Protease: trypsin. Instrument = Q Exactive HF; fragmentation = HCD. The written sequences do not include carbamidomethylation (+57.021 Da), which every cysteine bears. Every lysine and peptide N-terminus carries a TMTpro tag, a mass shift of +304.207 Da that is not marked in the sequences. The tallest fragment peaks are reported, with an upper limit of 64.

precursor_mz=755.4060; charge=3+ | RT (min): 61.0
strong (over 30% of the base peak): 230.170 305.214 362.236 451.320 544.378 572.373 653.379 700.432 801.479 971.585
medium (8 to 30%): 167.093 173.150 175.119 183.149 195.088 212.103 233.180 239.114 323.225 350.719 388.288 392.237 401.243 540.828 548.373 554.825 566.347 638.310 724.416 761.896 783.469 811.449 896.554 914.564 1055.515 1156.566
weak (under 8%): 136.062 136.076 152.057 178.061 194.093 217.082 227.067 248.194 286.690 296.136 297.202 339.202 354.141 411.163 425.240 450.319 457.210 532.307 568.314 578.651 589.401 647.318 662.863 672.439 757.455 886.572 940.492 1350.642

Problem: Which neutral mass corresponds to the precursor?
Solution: The m/z less the proton mass (1.00728), all multiplied by 3, is 2263.196 Da.

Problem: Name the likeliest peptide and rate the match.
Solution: GPIQTLGHTDESASDK (0.99)

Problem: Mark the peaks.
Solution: 167.093 GH-CO internal, 195.088 GH internal, 217.082 TD internal, 239.114 HT internal, 296.136 GHT internal, 305.214 intact tag, 339.202 PIQ internal, 354.141 HTD internal, 362.236 b1, 411.163 GHTD internal, 451.320 y1, 544.378 a3, 554.825 b8++, 566.347 y2, 572.373 b3, 638.310 y9-H2O++, 647.318 y9++, 653.379 y3, 662.863 b10++, 672.439 a4, 700.432 b4, 724.416 y4, 761.896 b12-H2O++, 783.469 b5-H2O, 801.479 b5, 811.449 y5, 886.572 a6, 896.554 b6-H2O, 914.564 b6, 940.492 y6, 971.585 b7, 1055.515 y7, 1156.566 y8, 1350.642 y10

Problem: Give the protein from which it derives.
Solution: Proliferation marker protein Ki-67 (Mki67, E9PVX6), residues 2744 to 2759.